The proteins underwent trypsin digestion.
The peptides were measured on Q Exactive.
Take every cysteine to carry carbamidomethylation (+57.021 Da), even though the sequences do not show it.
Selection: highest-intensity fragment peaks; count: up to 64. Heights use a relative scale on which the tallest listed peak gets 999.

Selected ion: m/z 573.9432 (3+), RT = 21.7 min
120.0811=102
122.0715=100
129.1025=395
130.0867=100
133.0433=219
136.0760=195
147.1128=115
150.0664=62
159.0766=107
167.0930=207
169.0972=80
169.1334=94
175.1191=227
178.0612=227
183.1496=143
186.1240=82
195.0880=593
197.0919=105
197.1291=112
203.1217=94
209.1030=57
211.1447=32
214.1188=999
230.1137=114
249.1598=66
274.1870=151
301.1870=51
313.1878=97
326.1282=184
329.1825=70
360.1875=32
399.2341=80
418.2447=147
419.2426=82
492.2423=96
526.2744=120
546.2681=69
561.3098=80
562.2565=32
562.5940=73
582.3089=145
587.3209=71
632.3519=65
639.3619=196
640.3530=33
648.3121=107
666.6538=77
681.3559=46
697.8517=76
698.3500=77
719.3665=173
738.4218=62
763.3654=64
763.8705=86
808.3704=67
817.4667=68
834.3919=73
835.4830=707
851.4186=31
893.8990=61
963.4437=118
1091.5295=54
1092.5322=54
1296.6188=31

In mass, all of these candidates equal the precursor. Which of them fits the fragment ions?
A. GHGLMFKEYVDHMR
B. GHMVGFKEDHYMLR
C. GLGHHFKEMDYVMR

Select B (GHMVGFKEDHYMLR).

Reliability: 99%
Peaks accounted for: 120.0811: imm F, 136.0760: imm Y, 167.0930: a2, 175.1191: y1, 195.0880: b2, 326.1282: b3, 360.1875: y5²⁺, 419.2426: y3, 546.2681: y8²⁺, 582.3089: y4, 648.3121: y10²⁺, 697.8517: y11²⁺, 698.3500: y11²⁺ iso1, 719.3665: y5, 763.3654: y12²⁺, 763.8705: y12²⁺ iso1, 834.3919: y6, 963.4437: y7, 1091.5295: y8, 1092.5322: y8 iso1